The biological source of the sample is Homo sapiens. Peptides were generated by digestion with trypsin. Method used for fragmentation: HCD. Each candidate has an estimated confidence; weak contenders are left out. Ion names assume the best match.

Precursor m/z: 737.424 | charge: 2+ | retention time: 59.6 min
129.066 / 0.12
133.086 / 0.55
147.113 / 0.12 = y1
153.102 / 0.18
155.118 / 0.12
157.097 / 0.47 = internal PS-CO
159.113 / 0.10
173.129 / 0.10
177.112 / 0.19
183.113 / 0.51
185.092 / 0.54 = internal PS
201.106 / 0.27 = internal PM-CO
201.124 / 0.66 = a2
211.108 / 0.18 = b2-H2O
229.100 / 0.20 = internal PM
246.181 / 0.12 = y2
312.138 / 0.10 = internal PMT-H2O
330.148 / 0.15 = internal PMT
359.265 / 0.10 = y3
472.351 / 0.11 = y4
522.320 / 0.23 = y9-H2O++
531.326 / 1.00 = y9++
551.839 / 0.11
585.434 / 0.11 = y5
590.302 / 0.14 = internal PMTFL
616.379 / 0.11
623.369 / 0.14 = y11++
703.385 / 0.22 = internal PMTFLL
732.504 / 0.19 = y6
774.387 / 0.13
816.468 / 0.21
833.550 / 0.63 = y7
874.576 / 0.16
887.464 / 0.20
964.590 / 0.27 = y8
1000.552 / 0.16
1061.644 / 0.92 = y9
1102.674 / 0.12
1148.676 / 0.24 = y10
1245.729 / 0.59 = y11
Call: [Acetyl]-SVPSPMTFLLLVK
Confidence in the match: confident
Modifications: acetylation on the N-terminus; Formula: C70H116N14O18S; Calculated mass: 1472.8313 Da; Intensity explained: 72%; Observed mass: 1472.833 Da